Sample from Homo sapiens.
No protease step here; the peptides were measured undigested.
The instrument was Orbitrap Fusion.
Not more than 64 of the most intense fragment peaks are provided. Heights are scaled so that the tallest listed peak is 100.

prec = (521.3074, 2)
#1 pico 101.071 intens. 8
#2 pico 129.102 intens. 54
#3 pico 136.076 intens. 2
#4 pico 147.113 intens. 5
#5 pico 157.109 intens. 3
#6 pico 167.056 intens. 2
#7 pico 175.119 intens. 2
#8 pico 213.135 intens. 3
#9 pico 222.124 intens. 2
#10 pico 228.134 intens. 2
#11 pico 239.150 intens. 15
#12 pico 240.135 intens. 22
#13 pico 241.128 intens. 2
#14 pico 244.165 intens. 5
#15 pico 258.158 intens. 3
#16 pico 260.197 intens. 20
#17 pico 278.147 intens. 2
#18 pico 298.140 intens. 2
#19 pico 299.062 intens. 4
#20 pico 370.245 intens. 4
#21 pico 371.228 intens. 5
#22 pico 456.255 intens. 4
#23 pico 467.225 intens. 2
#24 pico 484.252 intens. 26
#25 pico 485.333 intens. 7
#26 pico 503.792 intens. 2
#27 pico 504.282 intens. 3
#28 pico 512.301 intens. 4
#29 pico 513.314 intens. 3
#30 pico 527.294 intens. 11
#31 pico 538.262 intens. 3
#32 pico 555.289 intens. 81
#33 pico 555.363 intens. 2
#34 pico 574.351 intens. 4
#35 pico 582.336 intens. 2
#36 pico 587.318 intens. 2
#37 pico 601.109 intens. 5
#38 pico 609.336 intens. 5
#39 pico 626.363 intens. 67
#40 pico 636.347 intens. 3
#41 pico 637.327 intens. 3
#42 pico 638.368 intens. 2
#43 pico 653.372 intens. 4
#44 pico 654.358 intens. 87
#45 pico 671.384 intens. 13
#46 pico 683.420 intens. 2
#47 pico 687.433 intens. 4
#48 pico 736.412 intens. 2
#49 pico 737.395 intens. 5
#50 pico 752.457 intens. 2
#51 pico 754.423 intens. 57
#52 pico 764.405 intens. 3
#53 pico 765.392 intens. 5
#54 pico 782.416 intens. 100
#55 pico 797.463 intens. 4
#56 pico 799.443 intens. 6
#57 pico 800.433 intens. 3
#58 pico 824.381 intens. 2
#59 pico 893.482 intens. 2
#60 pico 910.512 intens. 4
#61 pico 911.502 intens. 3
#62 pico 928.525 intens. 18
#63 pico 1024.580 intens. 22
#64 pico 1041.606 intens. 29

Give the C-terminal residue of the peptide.
Leucine or isoleucine [L/I].

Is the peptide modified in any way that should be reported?
No modifications to list.

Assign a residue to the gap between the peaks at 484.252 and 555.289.
The gap is 71.037, which matches alanine (A), residue mass 71.037.

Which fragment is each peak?
y2 +KL (260.197), y4(2+) +VQ (244.165), b2 +RT (258.158), b4 +PE (484.252), b5 +A (555.289), b5(2+) (278.147), b6 +V (654.358), b7 +Q (782.416), b8 +K (910.512), y3-18 (370.245), y3-17 (371.228), b2-17 (241.128), b4-17 (467.225), b5-17 (538.262), b6-18 (636.347), b6-17 (637.327), b7-18 (764.405), b7-17 (765.392), b8-17 (893.482), a4 (456.255), a5 (527.294), a6 (626.363), a7 (754.423), prec-18(2+) (512.301), prec (1041.606), int. VQ (228.134), int. PEA (298.140), imm(Q) (101.071)

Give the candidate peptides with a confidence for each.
{"RTPEAVQKL": 0.99}

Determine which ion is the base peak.
What appears at m/z 782.416 is b7, namely the first 7 residues (RTPEAVQ), charge 1+.

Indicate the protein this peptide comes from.
Fatty acid synthase (FASN, P49327), residues 429 to 437.

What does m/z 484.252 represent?
The ion at m/z 484.252 is b4, corresponding to the first 4 residues (RTPE), charge 1+.